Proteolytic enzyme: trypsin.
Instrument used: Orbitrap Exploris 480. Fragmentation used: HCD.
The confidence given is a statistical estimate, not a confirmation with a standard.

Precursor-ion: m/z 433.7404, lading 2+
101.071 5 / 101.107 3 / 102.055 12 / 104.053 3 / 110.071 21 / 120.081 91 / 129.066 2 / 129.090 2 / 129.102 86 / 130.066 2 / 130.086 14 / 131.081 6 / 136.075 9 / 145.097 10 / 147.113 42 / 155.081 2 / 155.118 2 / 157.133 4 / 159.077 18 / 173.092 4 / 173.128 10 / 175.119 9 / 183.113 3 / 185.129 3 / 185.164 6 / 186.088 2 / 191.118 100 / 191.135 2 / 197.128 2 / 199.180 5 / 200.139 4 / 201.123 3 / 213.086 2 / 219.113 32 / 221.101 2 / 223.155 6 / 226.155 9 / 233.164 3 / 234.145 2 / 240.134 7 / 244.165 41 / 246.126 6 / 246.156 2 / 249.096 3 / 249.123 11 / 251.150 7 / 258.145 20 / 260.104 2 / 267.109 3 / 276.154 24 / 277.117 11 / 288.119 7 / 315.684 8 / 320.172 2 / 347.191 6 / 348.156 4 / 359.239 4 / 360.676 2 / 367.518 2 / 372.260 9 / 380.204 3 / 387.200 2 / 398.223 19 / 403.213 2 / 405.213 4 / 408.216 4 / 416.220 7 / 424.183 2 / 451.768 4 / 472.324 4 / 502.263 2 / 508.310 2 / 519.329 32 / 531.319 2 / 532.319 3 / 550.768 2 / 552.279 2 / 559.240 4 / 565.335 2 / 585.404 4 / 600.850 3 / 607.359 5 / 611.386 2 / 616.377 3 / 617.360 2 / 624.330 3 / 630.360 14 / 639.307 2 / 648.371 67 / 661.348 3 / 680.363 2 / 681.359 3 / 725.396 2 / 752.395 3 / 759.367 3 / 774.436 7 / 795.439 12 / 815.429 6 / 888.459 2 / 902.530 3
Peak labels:
101.11	imm. K
102.06	imm. E
120.08	imm. F
129.10	y1-H2O
130.09	y1-NH3
147.11	y1
191.12	a2
219.11	b2
226.16	y2-H2O
244.17	y2
249.12	internal FE-CO
277.12	internal FE
315.68	y5-H2O 2+
348.16	b3
372.26	y3
387.20	internal EFK-H2O
398.22	y6 2+
405.21	internal EFK
424.18	internal FEF
502.26	internal EFKP
519.33	y4
552.28	internal FEFK
630.36	y5-H2O
648.37	y5
795.44	y6
Suggested sequence: AFEFKPK
Estimated confidence: 99%
Elemental formula: C43H63N9O10; Calculated monoisotopic mass: 865.4698 Da; Precursor error: -4.1 ppm; Backbone bonds with an ion: 6 of 6; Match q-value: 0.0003; Observed mass: 865.466 Da; Residues the ladder does not order: none